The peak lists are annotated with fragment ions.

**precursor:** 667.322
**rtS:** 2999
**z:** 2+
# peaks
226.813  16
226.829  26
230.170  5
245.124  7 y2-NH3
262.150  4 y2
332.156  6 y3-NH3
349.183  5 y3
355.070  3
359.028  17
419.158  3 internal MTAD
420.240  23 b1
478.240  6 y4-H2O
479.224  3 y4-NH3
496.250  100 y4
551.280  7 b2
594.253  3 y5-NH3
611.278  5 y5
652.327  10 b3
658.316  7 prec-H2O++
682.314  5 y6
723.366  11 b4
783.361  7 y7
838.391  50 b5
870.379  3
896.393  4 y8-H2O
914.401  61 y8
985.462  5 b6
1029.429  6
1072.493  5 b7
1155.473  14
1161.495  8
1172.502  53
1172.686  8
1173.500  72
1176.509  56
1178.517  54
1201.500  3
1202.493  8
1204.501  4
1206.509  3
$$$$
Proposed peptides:
1. [TMTpro]-DMTADFSSR 99%
PTMs: a TMTpro tag on the N-terminus | Elemental formula: C49[13C]7H89N13[15N]2O20S | Calculated monoisotopic mass: 1332.6305 Da | Share of listed intensity explained: 48% | Protein: Flagellar P-ring protein (flgI, Q6MQD7) | Protein positions: 168-176 | Protein's organism: Bdellovibrio bacteriovorus | Order not shown by the fragments: S8-R9

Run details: The biological material was derived from Bdellovibrio bacteriovorus HD100. The sample: strain: HD100 and K-12 MG1655; material: cell pellet; genotype: wild type; medium: Ca/HEPES buffer. The digesting enzyme was trypsin. The instrument in this experiment was Orbitrap Fusion Lumos.